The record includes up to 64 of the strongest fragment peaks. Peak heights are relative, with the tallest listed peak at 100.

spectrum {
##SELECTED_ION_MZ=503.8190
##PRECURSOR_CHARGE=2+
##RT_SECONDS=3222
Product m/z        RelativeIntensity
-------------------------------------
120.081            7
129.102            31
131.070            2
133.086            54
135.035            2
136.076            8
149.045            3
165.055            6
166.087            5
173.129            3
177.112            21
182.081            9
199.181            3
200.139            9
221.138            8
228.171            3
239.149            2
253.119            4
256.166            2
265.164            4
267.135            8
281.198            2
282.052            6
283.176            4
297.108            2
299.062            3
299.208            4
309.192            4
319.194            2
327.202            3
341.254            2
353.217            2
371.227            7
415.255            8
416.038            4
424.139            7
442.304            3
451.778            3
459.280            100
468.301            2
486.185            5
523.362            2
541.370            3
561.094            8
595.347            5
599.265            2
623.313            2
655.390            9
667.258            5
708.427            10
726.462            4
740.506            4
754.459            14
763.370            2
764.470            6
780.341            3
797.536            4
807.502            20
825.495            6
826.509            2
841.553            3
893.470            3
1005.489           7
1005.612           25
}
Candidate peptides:
1. AKVLKTVTF (99%)
Modified residues: none
Formula: C48H83N11O12
Error: +1.2 ppm
Bond coverage: 6 of 8
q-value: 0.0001
From protein: Inhibitor of nuclear factor kappa-B kinase-interacting protein (IKBIP, Q70UQ0)
Taxon: Homo sapiens
Measured neutral mass: 1005.623 Da
Order not shown by the fragments: K5-V7
Fragment assignments: 120.081 -> imm. F, 166.087 -> y1, 200.139 -> b2, 267.135 -> y2, 281.198 -> b3-H2O, 299.208 -> b3, 468.301 -> y8++, 523.362 -> b5-NH3, 595.347 -> y5, 708.427 -> y6, 740.506 -> b7, 807.502 -> y7, 841.553 -> b8

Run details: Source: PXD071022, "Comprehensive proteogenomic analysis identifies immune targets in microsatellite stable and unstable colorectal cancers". Sample origin: Homo sapiens. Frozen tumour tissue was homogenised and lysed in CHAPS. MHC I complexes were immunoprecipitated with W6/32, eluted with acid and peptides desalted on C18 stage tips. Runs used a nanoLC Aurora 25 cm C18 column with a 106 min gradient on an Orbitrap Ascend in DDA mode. Sample details: material: primary tumor tissue (colon); clinical group: colorectal adenocarcinoma; extract: HLA class I peptides (W6/32 immunoprecipitation). Protease treatment was omitted before the peptides were measured. Instrument = Orbitrap Ascend.